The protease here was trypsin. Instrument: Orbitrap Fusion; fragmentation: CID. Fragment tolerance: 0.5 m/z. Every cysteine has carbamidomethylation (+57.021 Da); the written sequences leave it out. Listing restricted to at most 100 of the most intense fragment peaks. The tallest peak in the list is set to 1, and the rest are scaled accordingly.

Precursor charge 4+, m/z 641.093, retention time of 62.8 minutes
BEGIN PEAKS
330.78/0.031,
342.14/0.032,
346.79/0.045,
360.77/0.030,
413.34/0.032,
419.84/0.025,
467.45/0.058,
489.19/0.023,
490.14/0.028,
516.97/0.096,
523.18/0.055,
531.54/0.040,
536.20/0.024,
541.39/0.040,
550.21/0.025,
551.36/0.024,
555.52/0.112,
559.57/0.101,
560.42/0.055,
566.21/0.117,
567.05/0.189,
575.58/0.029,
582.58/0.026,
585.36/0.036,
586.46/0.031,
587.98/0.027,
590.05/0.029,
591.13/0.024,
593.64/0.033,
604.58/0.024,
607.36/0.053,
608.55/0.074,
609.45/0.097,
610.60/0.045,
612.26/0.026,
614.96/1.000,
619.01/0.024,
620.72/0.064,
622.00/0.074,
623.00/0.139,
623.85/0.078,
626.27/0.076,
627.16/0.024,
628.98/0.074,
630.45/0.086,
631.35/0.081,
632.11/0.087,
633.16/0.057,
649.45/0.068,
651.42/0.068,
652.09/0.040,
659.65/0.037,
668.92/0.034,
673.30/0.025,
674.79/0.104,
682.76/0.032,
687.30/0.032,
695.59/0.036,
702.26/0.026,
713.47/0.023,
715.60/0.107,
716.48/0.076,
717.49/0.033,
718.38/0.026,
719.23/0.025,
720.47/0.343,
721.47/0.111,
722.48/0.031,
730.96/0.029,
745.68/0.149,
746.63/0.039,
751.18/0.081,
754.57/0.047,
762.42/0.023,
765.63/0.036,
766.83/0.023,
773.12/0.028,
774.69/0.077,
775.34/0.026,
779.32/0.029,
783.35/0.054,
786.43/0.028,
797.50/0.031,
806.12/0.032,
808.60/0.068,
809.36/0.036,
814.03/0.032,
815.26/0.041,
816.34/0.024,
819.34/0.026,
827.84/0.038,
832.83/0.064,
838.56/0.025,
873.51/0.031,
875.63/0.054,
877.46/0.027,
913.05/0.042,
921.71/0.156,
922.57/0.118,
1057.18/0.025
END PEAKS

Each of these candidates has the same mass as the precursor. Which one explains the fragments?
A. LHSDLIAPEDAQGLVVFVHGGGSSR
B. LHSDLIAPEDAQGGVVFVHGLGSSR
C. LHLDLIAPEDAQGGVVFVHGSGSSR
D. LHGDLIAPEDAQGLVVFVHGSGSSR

Answer: D

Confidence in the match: almost certain
Annotation:
y6	550.21
y7 +H	687.30
y8 +V	786.43
y10 2+ +VF	516.97
y11 2+ +V	566.21
y12 2+ +L	623.00
y14 2+ +QG	715.60
y15 2+ +A	751.18
y18 2+ +PED	921.71
y18 3+	614.96
b5	536.20
b6 +I	649.45
b7 +A	720.47
b11 2+	567.05
b7 isotope	721.47